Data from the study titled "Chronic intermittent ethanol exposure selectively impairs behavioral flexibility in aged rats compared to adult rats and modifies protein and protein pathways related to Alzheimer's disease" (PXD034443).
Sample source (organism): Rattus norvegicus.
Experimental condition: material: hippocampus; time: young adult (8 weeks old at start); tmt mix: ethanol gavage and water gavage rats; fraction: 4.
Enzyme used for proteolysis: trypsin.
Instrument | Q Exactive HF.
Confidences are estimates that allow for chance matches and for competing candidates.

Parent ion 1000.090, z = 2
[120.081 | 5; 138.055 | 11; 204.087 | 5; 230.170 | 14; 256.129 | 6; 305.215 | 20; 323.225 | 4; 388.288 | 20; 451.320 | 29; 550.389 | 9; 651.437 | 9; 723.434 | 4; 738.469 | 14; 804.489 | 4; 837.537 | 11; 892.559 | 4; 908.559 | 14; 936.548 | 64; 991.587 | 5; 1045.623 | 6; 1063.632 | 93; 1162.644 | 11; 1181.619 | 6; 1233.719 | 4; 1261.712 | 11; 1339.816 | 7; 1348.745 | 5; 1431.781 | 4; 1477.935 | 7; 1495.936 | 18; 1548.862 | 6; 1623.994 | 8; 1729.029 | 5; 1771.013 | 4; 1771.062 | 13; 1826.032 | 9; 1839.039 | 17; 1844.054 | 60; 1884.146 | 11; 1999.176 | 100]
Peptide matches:
* DLFQK[+304.2071]PEVSTVK[+304.2071]: 99%
Molecular formula: C79[13C]14H153N17[15N]4O26; Calculated monoisotopic mass: 1998.1647 Da; Intensity explained: 72%; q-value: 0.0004; Species: Rattus norvegicus
Fragment matches: y(1) 451.32 | y(2) 550.39 | y(3) 651.44 | y(4) 738.47 | y(5) 837.54 | y(7) 1063.63 | y(8) 1495.94 | y(9) 1623.99 | y(10) 1771.06 | y(11) 1884.15 | b(5) 936.55 | b(7) 1162.64 | b(8) 1261.71 | b(9) 1348.75 | b(11) 1548.86 | y(7)-H2O 1045.62 | y(8)-H2O 1477.94 | b(10)-H2O 1431.78 | a(5) 908.56 | a(8) 1233.72 | precursor 1999.18 | imm. F 120.08 | tag ion 305.22